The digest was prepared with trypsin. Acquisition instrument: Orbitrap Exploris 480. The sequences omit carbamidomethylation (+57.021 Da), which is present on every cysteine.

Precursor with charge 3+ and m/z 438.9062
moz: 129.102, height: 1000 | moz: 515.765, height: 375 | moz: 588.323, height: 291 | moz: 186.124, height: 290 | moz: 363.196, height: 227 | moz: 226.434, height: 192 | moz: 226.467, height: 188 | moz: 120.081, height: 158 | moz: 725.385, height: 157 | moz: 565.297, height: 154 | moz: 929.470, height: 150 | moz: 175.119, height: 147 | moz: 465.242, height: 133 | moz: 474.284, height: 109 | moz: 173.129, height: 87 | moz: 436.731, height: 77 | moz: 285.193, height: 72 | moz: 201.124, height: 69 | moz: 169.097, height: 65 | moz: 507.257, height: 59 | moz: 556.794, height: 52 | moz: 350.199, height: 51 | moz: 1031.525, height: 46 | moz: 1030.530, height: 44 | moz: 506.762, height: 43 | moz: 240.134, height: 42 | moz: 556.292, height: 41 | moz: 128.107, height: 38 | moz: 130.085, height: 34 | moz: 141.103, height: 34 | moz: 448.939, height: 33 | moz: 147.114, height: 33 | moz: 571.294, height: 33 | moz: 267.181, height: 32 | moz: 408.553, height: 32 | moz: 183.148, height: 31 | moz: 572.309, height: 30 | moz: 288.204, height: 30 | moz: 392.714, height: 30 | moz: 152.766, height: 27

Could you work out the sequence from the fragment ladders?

A neutral mass of 1313.697 Da follows from the precursor at m/z 438.9062 with charge 3+.

The y series goes from the C-terminus, and its starting value is water plus a proton (19.018):
y1 175.119: +156.101 = R
y2 288.204: +113.085 = L/I
y3 474.284: +186.080 = W
y4 588.323: +114.039 = N
y5 725.385: +137.062 = H
y7 929.470: +204.085 = a gap (could be F + G, in either order)
y8 1030.530: +101.060 = T
MH+ minus the last y ion: 284.17 = a gap (could be Q + R, in either order)

With a proton (1.007) as the starting point, the b ladder from the N-terminus reads:
b2 186.124: +185.117 = a gap (could be G + K, in either order)
b3 285.193: +99.069 = V

Sequence with mass gaps: [185.117 Da]VT[204.085 Da]HNWLR. Mass does not tell L from I, so L stands for either.

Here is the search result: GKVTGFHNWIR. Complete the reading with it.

GK weighs 185.116, for the gap of 185.117.
GF weighs 204.090, for the gap of 204.085.
Calculated mass 1313.699 Da; observed 1313.697 Da.

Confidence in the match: almost certain
Marked peaks: 120.081 is immonium F, 169.097 is b2-17, 173.129 is VT-28 internal, 175.119 is y1, 186.124 is b2, 201.124 is VT internal, 267.181 is b3-18, 285.193 is b3, 288.204 is y2, 363.196 is y5^2+, 436.731 is y6^2+, 465.242 is y7^2+, 474.284 is y3, 506.762 is y8-18^2+, 507.257 is y8-17^2+, 515.765 is y8^2+, 556.292 is y9-18^2+, 556.794 is y9-17^2+, 565.297 is y9^2+, 571.294 is y4-17, 588.323 is y4, 725.385 is y5, 929.470 is y7, 1030.530 is y8, 1031.525 is y8 isotope